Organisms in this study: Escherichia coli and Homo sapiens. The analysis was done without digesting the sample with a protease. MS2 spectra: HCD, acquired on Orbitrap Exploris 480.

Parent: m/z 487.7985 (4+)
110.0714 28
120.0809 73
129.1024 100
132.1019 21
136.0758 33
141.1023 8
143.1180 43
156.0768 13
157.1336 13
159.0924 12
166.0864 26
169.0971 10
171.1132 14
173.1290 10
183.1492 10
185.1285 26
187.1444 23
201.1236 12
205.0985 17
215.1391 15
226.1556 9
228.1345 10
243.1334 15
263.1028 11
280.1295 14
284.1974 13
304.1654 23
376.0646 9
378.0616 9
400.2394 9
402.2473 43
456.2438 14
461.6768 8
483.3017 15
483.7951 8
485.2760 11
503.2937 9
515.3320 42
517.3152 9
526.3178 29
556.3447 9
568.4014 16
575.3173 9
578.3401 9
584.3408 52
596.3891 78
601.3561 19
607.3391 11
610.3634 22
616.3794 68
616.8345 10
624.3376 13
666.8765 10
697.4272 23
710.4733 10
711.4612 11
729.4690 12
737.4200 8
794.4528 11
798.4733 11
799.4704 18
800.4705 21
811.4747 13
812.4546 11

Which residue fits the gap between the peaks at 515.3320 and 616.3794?
The gap amounts to 101.0474; the matching residue is threonine (T) at residue mass 101.0477.

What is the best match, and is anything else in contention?
GLRVGIPKETPALTINRL
Confidence: 99%

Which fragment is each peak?
132.1019 [y1], 143.1180 [a2], 171.1132 [b2], 402.2473 [y3], 456.2438 [PKET internal], 483.3017 [b5], 515.3320 [y4], 517.3152 [b10-H2O++], 526.3178 [b10++], 596.3891 [b6], 601.3561 [b12-H2O++], 610.3634 [b12++], 616.3794 [y5], 624.3376 [PKETPA internal], 729.4690 [y6]

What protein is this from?
3-ketoacyl-CoA thiolase, mitochondrial (ACAA2, P42765, Homo sapiens), residues 74 to 91.

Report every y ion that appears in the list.
y1, y3, y4, y5 and y6.

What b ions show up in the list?
b2, b5, b6, b10 and b12.